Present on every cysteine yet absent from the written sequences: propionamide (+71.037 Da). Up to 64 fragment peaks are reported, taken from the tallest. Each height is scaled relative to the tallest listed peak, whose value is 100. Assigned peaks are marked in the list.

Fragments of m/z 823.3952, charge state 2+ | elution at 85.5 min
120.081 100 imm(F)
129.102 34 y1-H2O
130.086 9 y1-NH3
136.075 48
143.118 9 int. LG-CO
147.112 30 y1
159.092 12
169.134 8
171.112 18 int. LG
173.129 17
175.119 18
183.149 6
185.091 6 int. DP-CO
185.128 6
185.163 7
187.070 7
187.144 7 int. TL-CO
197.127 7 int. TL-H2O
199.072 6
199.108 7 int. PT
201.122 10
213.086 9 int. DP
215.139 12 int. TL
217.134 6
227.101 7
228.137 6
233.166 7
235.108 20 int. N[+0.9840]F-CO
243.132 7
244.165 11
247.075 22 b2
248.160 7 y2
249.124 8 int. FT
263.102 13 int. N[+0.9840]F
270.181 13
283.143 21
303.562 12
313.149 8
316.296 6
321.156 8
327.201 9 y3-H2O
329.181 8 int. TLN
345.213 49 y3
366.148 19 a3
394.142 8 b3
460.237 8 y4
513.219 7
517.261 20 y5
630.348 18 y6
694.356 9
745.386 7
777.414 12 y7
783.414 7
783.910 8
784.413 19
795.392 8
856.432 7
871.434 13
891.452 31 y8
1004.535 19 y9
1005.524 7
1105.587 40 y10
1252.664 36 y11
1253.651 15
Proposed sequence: MN[+0.9840]FFTLNFLGDPTK
Match confidence: 0.98
Elemental formula: C77H112N16O22S | Backbone bonds with an ion: 12 of 13 | Protein match: Carboxylic ester hydrolase (BREH1, F6RL89) | Species: Bos taurus | Neutral mass: 1644.776 Da

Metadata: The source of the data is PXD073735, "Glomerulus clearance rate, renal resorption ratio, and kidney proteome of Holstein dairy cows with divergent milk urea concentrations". Sample species: Bos taurus. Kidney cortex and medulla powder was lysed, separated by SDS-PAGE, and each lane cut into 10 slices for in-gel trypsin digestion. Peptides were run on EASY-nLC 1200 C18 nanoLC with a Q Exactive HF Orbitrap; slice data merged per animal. Sample conditions: strain: German Holstein; material: kidney cortex and medulla; medium: total mixed ration, 15% crude protein. Protein digestion was performed with trypsin. Note that the instrument was Q Exactive HF.